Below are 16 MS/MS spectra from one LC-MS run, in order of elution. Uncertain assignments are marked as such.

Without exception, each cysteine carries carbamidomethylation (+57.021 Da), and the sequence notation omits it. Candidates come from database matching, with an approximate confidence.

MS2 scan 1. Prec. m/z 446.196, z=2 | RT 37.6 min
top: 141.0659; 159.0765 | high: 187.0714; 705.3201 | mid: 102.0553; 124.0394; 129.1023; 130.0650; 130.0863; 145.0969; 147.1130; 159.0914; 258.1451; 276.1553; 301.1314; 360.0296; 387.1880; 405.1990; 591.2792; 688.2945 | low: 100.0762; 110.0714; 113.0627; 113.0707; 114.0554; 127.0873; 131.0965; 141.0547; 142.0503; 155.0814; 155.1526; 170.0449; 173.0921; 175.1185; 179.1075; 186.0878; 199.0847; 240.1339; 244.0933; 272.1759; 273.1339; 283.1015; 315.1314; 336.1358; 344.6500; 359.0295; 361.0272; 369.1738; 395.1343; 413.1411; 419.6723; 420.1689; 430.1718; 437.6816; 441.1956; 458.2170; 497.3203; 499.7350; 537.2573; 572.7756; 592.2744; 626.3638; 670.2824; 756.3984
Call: GENWEEK (90%)
Interpreted peaks:
102.0553 immonium E
129.1023 y1-H2O
130.0863 y1-NH3
147.1130 y1
159.0765 a2
159.0914 immonium W
187.0714 b2
244.0933 int(EN)
258.1451 y2-H2O
273.1339 int(NW-CO)
276.1553 y2
283.1015 b3-H2O
301.1314 int(NW)
344.6500 y5-NH3²⁺
387.1880 y3-H2O
405.1990 y3
430.1718 int(ENW)
437.6816 parent-NH3²⁺
591.2792 y4
688.2945 y5-NH3
705.3201 y5

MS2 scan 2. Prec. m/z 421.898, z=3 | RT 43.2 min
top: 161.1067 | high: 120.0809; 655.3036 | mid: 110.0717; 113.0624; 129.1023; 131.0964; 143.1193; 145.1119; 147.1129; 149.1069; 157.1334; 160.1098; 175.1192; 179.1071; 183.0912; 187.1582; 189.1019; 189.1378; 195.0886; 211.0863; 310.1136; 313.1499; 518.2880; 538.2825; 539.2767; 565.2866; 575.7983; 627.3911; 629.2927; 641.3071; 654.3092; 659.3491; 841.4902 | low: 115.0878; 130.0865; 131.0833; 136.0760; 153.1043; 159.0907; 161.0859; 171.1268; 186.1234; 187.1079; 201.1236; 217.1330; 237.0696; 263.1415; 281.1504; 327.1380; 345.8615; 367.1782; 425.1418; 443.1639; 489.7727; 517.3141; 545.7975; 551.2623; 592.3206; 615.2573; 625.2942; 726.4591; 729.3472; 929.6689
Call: LDGHDVGGRPLK (90%)
Interpreted peaks:
110.0717 immonium H
129.1023 y1-H2O
130.0865 y1-NH3
147.1129 y1
201.1236 a2
345.8615 y10³⁺
489.7727 y9²⁺
518.2880 y10²⁺
575.7983 y11²⁺
627.3911 y6
726.4591 y7
841.4902 y8

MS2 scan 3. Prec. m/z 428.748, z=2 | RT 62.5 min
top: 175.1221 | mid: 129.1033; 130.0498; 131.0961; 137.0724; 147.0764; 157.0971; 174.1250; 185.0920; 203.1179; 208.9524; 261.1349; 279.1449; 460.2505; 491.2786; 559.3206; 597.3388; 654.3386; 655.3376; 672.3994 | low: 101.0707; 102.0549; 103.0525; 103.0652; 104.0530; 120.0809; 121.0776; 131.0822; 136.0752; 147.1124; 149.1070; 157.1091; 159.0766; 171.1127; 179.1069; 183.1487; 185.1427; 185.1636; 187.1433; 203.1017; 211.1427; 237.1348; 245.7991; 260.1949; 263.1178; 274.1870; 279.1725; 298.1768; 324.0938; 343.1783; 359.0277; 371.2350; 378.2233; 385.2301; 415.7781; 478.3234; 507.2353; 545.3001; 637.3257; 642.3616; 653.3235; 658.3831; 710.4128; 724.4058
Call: SPIVGEVR (90%)
Interpreted peaks:
102.0549 immonium E
157.0971 a2
157.1091 y1-H2O
175.1221 y1
185.0920 b2
274.1870 y2
298.1768 b3
385.2301 y7²⁺
460.2505 y4
559.3206 y5
672.3994 y6

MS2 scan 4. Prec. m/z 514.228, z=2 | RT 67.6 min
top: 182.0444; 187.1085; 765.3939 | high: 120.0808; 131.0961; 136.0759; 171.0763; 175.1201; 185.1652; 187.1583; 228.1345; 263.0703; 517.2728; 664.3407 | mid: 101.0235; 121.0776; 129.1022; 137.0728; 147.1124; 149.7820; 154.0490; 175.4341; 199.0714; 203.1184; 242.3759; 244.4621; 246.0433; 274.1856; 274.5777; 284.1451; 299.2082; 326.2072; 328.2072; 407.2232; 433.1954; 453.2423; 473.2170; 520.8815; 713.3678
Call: DM[Oxidation]TFNEVR (85%); or something else (15%)
Interpreted peaks:
120.0808 immonium F
175.1201 y1
199.0714 b2-CH4SO
263.0703 b2
274.1856 y2
517.2728 y4
664.3407 y5
765.3939 y6

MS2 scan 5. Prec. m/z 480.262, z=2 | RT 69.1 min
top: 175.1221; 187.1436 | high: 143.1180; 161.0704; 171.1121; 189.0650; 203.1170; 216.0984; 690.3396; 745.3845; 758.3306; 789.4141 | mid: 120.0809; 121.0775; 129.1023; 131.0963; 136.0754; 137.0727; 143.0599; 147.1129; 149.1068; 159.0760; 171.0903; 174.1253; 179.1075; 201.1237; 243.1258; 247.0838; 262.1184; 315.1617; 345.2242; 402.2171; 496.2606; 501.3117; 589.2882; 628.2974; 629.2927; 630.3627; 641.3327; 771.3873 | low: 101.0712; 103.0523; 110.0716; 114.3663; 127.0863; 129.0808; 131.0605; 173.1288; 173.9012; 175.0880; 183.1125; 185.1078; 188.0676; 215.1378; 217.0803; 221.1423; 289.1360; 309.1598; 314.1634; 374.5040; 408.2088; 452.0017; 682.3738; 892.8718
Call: AVVTEDIGR (75%); or something else (25%)
Interpreted peaks:
143.1180 a2
171.1121 b2
175.1221 y1
345.2242 y3
589.2882 y5
690.3396 y6
771.3873 y7-H2O
789.4141 y7

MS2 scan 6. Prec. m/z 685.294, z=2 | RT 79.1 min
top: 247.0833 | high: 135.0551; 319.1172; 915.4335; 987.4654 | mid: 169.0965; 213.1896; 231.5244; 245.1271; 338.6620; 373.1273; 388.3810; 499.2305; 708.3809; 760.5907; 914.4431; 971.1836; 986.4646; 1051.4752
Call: unassigned

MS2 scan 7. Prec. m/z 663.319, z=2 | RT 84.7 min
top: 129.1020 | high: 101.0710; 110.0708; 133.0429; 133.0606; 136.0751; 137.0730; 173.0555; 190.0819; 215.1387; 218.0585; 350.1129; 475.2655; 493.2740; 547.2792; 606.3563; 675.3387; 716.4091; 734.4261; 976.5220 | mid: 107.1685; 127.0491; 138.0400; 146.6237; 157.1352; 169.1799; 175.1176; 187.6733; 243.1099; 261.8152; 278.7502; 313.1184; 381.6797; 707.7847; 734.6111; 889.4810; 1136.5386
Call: not identified

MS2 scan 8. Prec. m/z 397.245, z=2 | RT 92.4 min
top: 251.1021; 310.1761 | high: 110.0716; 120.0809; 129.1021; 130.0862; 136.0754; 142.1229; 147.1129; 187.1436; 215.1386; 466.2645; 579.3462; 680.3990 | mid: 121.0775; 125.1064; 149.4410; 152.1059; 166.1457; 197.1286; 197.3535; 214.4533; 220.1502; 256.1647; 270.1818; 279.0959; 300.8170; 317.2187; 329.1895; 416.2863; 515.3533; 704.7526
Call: LTIGVYK (90%)
Interpreted peaks:
129.1021 y1-H2O
130.0862 y1-NH3
136.0754 immonium Y
147.1129 y1
187.1436 a2
197.1286 b2-H2O
215.1386 b2
270.1818 int(IGV)
310.1761 y2
466.2645 y4
579.3462 y5
680.3990 y6

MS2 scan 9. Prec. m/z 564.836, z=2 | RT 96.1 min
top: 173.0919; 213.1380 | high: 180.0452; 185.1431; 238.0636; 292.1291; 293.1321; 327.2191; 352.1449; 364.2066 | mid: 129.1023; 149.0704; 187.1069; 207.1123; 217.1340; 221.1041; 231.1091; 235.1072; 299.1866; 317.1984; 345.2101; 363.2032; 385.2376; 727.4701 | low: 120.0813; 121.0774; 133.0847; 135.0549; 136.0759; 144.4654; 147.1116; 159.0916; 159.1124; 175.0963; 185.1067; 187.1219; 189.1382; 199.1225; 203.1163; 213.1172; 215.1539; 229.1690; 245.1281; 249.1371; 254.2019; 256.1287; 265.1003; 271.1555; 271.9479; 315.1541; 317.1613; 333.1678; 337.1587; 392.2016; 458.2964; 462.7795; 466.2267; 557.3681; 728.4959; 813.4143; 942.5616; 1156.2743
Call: VSSGAGIVIPTK (80%); or something else (20%)
Interpreted peaks:
129.1023 y1-H2O
147.1116 y1
159.1124 a2
187.1069 b2
256.1287 b3-H2O
327.2191 y6-NH3²⁺
345.2101 y3
458.2964 y4
462.7795 y10-H2O²⁺
557.3681 y5
727.4701 y7
942.5616 y10

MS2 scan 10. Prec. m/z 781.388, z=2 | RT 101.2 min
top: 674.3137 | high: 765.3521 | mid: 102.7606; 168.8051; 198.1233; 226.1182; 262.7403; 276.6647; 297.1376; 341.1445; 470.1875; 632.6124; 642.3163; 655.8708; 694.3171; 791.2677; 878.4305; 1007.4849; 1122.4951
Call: ITPQDEIAGM[Oxidation]DVTR (90%)
Interpreted peaks:
198.1233 int(PQ-CO)
226.1182 int(PQ)
341.1445 int(PQD)
470.1875 int(PQDE)
642.3163 y12-CH4SO²⁺
674.3137 y12²⁺
694.3171 y6
765.3521 y7
878.4305 y8
1007.4849 y9
1122.4951 y10

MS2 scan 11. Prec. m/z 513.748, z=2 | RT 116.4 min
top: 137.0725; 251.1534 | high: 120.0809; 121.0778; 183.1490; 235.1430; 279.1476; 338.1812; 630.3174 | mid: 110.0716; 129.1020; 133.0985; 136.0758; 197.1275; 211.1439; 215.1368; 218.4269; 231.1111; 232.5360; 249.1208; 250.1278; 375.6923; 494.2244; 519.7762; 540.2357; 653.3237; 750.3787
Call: EFPLSDYR (85%); or something else (15%)
Interpreted peaks:
120.0809 immonium F
136.0758 immonium Y
249.1208 a2
338.1812 y2
375.6923 y6²⁺
540.2357 y4
653.3237 y5
750.3787 y6

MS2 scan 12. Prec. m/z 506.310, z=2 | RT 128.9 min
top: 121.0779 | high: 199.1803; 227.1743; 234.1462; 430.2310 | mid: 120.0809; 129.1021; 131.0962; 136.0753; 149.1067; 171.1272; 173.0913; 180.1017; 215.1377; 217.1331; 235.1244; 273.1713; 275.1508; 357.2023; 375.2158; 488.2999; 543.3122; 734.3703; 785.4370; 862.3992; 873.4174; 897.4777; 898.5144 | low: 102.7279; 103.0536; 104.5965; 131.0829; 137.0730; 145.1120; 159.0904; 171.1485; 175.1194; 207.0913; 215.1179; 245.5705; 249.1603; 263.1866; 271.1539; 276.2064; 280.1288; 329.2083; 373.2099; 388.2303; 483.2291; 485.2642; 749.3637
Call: LLELIGPEK (80%); or something else (20%)
Interpreted peaks:
129.1021 y1-H2O
199.1803 a2
227.1743 b2
373.2099 y3
430.2310 y4
543.3122 y5
785.4370 y7
898.5144 y8

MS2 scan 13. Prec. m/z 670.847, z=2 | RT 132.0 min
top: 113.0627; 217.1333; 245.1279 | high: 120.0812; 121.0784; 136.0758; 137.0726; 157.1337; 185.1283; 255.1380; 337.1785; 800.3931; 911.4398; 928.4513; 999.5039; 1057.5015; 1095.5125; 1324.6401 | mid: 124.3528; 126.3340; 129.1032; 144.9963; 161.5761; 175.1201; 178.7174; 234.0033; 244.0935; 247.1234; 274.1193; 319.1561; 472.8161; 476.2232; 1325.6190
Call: ALVEQAYDLYR (90%)
Interpreted peaks:
136.0758 immonium Y
157.1337 a2
175.1201 y1
185.1283 b2
800.3931 y6
928.4513 y7
1057.5015 y8

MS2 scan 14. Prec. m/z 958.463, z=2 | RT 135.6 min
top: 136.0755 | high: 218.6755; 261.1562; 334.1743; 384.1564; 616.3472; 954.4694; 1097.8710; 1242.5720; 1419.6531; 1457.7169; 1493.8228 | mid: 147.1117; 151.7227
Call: IGYYIEM[Oxidation]EDAVANAVNK (85%); or something else (15%)
Interpreted peaks:
136.0755 immonium Y
147.1117 y1
261.1562 y2
334.1743 b3
384.1564 int(GYY)
616.3472 y6
1419.6531 y13

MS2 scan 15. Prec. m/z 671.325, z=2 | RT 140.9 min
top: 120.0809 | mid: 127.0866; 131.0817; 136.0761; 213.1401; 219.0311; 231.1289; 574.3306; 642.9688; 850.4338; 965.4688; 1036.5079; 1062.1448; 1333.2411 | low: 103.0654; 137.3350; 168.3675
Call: GTFADFESAIQR (90%)
Interpreted peaks:
120.0809 immonium F
131.0817 a2
574.3306 y5
850.4338 y7
965.4688 y8
1036.5079 y9

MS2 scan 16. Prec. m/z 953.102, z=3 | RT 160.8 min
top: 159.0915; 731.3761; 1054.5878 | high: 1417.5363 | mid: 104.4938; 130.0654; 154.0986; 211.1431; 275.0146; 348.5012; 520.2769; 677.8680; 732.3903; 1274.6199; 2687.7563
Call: KPEEWDDESDGEWEAPLIPNPEFK (60%); or something else (40%)
Interpreted peaks:
159.0915 immonium W
211.1431 int(PL)
520.2769 y4
731.3761 y6
1054.5878 y9
1417.5363 b12

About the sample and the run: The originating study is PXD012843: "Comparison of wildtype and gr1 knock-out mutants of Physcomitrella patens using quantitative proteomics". Sample species: Physcomitrium patens. Sample conditions: material: protonema; treatment: high light; time: 1 h; mixed genotypes: wild type background (plastid roGFP2 sensor line) and gr1 knockout. Proteins were proteolysed with trypsin. Peptides were fragmented with HCD and the spectra were recorded on Q Exactive.